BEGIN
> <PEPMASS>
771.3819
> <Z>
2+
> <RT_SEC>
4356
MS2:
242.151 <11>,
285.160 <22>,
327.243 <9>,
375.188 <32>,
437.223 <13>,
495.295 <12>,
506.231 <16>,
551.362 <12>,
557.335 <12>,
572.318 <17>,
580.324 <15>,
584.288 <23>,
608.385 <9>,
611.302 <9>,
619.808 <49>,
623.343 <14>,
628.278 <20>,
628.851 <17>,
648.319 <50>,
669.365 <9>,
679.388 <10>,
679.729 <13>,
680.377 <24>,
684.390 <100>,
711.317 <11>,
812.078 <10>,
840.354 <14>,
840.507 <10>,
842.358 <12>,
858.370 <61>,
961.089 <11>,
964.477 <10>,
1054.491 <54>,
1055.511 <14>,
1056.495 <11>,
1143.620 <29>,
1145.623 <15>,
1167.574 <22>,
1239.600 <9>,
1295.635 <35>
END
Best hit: FGPYYTEPVIAGLD - highly likely
PTMs: none; Molecular formula: C74H104N14O22; Calculated mass: 1540.7450 Da; Precursor mass error: +2.8 ppm; Backbone bonds with an ion: 5 of 13; From protein: Proteasome subunit beta type-3 (PSMB3, P33672); Protein's organism: Bos taurus; Neutral mass: 1540.749 Da; Termini: one end was not made by the enzyme; Order not shown by the fragments: F1-Y5, T6-E7, P8-V9, A11-G12, L13-D14
Annotation: 242.151 [internal IAG], 375.188 [y4], 628.278 [b5], 684.390 [y7], 711.317 [b6-H2O], 840.354 [b7-H2O], 858.370 [b7], 1054.491 [b9], 1167.574 [b10], 1295.635 [b12]

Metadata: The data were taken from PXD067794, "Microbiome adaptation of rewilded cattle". This one is from Bos taurus. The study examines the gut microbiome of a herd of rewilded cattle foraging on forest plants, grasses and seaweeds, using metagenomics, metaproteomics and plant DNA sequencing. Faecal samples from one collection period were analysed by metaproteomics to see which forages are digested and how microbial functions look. Recorded for this sample: material: feces; setting: rewilded free-ranging herd, forest and coastal foraging; extract: microbial cell protein, in-gel tryptic digest. Proteins were digested with trypsin. Instrument for these spectra: timsTOF Pro.